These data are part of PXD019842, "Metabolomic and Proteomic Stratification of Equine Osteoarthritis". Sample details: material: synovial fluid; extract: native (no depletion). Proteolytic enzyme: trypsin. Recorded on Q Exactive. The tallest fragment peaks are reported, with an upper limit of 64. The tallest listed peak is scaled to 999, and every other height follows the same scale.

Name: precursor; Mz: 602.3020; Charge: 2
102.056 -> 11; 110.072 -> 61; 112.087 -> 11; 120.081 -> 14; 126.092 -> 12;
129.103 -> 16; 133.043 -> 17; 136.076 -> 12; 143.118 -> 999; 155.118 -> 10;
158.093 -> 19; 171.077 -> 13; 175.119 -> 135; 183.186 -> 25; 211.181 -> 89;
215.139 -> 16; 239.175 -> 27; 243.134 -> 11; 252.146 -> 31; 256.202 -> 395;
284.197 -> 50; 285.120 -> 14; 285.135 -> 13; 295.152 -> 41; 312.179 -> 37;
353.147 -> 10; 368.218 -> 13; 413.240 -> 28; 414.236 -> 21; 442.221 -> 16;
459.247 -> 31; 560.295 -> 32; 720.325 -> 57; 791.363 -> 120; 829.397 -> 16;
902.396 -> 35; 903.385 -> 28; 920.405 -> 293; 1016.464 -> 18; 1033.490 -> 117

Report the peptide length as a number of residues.
9 residues long.

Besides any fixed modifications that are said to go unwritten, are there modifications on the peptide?
Yes. The peptide carries the following: carbamidomethylation on the N-terminus and carbamidomethylation on C5.

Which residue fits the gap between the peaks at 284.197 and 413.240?
The separation is 129.043, consistent with glutamate (E) at residue mass 129.043.

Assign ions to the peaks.
- y1+, 175.119
- y2+, 312.179
- y3+, 459.247
- y4+, 560.295
- y5+, 720.325
- y6+, 791.363
- y7+, 920.405
- y8+, 1033.490
- b2+, 284.197
- b3+, 413.240
- y1-NH3+, 158.093
- y2-NH3+, 295.152
- y3-NH3+, 442.221
- y7-H2O+, 902.396
- y7-NH3+, 903.385
- y8-NH3+, 1016.464
- a1+, 143.118
- a2+, 256.202
- int. LE-CO, 215.139
- int. LE, 243.134
- int. FH, 285.135
- immonium E, 102.056
- immonium H, 110.072
- immonium R-NH3, 112.087
- immonium F, 120.081
- immonium C(cam), 133.043

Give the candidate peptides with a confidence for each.
(+57.02)-LLEAC(+57.02)TFHR
Confidence: 85%
Close rivals: none of these (confidence 15%)

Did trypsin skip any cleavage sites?
Zero missed sites.

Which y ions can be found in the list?
y1, y2, y3, y4, y5, y6, y7 and y8.

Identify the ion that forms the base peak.
The peak at m/z 143.118 belongs to a1+, i.e. the first residue (L), charge 1+, minus CO.